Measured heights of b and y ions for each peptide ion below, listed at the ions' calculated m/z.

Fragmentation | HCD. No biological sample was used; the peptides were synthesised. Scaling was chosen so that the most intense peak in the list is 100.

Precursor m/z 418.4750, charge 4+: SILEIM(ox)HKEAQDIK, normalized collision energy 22
147.113  4 = y1
201.123  18 = b2
260.197  23 = y2
410.217  3 = y10+++
416.232  1 = y7++
453.231  4 = y11+++
484.762  4 = y8++
484.765  4 = b8++
490.926  100 = y12+++
528.620  4 = y13+++
558.279  4 = y9++
614.821  22 = y10++
679.343  15 = y11++
703.362  1 = y6
703.370  1 = b6

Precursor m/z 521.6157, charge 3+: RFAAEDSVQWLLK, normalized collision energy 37
147.113  41 = y1
187.144  1 = y3++
223.629  1 = b4++
260.197  45 = y2
288.150  4 = b5++
304.177  6 = b2
373.281  23 = y3
375.214  35 = b3
389.180  2 = b7++
446.251  77 = b4
559.360  34 = y4
575.294  56 = b5
595.783  2 = b10++
687.419  42 = y5
690.321  100 = b6
777.353  56 = b7
786.487  13 = y6
873.519  9 = y7
876.421  9 = b8
988.546  4 = y8
1004.480  16 = b9
1190.559  4 = b10

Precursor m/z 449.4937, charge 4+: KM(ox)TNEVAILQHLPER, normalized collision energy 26
175.119  3 = y1
246.118  1 = b4++
257.653  1 = y4++
276.138  1 = b2
298.171  1 = y7+++
304.162  1 = y2
310.639  8 = b5++
326.182  7 = y5++
335.866  2 = y8+++
359.545  1 = y9+++
360.173  2 = b6++
377.185  1 = b3
390.212  4 = y6++
392.568  1 = y10+++
395.692  1 = b7++
401.214  18 = y3
446.754  34 = y7++
491.228  7 = b4
503.296  27 = y8++
514.298  10 = y4
538.814  100 = y9++
588.348  11 = y10++
620.271  51 = b5
641.335  1 = b11++
651.357  15 = y5
652.870  1 = y11++
719.339  5 = b6
779.416  7 = y6
790.376  3 = b7
892.500  5 = y7
903.460  1 = b8
1005.584  1 = y8

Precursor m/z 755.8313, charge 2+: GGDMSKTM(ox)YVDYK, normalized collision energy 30
147.113  31 = y1
230.077  34 = b3
310.176  100 = y2
361.118  3 = b4
425.203  31 = y3
448.150  19 = b5
524.271  5 = y4
576.245  8 = b6
641.296  13 = y10++
677.292  11 = b7
687.335  12 = y5
698.810  3 = y11++
824.328  4 = b8
834.370  3 = y6
935.418  21 = y7
987.391  4 = b9
1063.513  11 = y8
1150.545  13 = y9
1201.486  34 = b11

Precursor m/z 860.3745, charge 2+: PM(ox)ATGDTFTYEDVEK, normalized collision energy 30
147.113  39 = y1
245.095  100 = b2
276.155  24 = y2
316.133  44 = b3
375.224  20 = y3
417.180  17 = b4
474.202  8 = b5
490.251  33 = y4
589.229  24 = b6
619.293  27 = y5
782.357  21 = y6
883.404  34 = y7
938.392  9 = b9
1030.473  18 = y8
1131.520  44 = y9
1246.547  13 = y10
1303.569  44 = y11
1345.525  11 = b12
1404.617  40 = y12
1475.654  58 = y13

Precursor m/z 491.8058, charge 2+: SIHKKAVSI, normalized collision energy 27
110.071  26 = immonium H
132.102  25 = y1
201.123  32 = b2
219.134  100 = y2
318.202  6 = y3
338.182  45 = b3
382.742  15 = b7++
391.748  97 = y7++
426.259  14 = b8++
466.277  19 = b4
517.334  15 = y5
594.372  5 = b5
645.429  34 = y6
665.409  6 = b6
764.478  28 = b7
782.488  23 = y7